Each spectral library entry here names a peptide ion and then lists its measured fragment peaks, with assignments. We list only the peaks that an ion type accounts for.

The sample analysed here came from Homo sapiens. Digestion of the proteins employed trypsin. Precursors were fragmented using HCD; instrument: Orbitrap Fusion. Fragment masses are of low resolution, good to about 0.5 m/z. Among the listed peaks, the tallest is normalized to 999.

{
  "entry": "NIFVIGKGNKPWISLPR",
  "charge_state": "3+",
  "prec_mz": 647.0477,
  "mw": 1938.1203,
  "m_z": [200.12, 228.14, 272.18, 375.23, 434.85, 472.26, 474.22, 489.52, 571.57, 584.48, 585.45, 586.40, 677.13, 733.67, 771.42, 783.24, 847.71, 856.76, 868.55, 869.54, 1167.73],
  "abundance": [760, 271, 60, 272, 181, 180, 95, 58, 204, 91, 174, 76, 579, 615, 111, 513, 65, 999, 509, 259, 172],
  "label": ["a2", "b2", "y2", "b3", "y7²⁺", "y4", "b4", "y13³⁺", "y15³⁺", "y10²⁺", "y5", "y5 13C", "y12²⁺", "y13²⁺", "y6", "y14²⁺", "y15-H2O²⁺", "y15²⁺", "y7", "y7 13C", "y10"]
}
Confidence: 0.99